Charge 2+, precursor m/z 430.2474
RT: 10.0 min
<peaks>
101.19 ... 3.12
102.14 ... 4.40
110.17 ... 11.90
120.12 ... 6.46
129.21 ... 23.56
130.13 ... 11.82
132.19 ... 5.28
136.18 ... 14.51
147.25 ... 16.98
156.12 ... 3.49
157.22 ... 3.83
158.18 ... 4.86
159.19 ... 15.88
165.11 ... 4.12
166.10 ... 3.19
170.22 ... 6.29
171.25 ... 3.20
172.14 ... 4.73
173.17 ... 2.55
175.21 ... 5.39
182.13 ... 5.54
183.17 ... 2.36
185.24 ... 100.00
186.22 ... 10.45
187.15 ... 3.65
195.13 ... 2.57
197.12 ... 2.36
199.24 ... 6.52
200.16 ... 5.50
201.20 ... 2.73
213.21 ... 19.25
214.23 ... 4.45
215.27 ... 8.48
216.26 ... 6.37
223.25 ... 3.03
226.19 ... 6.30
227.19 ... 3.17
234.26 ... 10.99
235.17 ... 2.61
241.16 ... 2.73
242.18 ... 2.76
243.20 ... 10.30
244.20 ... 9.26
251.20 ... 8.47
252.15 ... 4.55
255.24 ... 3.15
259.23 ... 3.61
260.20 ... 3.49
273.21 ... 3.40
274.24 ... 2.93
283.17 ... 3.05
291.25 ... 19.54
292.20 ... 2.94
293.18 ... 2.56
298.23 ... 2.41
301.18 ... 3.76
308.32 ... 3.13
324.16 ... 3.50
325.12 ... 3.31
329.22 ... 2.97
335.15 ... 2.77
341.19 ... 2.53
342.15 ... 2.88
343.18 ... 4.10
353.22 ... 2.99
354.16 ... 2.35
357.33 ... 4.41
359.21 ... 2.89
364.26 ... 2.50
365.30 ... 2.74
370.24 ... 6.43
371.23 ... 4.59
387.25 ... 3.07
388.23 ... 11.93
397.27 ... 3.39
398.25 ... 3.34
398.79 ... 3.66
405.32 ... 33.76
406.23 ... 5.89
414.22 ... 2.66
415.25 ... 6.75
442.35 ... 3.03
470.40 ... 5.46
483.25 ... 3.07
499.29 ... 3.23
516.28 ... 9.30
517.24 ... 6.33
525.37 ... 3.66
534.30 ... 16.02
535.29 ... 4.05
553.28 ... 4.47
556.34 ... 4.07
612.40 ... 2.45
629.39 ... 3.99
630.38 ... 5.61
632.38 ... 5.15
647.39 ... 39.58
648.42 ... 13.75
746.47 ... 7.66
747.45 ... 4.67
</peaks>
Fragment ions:
m/z 147.25: y1
m/z 234.26: y2
m/z 291.25: y3
m/z 405.32: y4
m/z 534.30: y5
m/z 647.39: y6
m/z 746.47: y7
m/z 213.21: b2
m/z 129.21: y1-H2O
m/z 273.21: y3-H2O
m/z 387.25: y4-H2O
m/z 388.23: y4-NH3
m/z 516.28: y5-H2O
m/z 629.39: y6-H2O
m/z 630.38: y6-NH3
m/z 308.32: b3-H2O
m/z 185.24: a2
m/z 406.23: y4 isotope
m/z 535.29: y5 isotope
m/z 648.42: y6 isotope
m/z 747.45: y7 isotope
Assignment: LVLENGSK [99%]
PTMs: none | Formula: C37H66N10O13 | Cleavages seen: 7 of 7 | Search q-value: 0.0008 | Protein: Dolichyl-diphosphooligosaccharide--protein glycosyltransferase subunit 1 (Rpn1, A0A7M6UGK8) | Residues: 56-63 | Species: Apis mellifera | Residues whose order the peaks leave open: none

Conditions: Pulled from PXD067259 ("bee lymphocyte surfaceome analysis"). The sample was sourced from Apis mellifera. Recorded for this sample: material: hemocytes; extract: cell-surface tryptic shaving peptides. For digestion, trypsin was used. Fragmentation: HCD; instrument: Orbitrap Exploris 240. The fragment scans are low resolution (about ±0.5 m/z).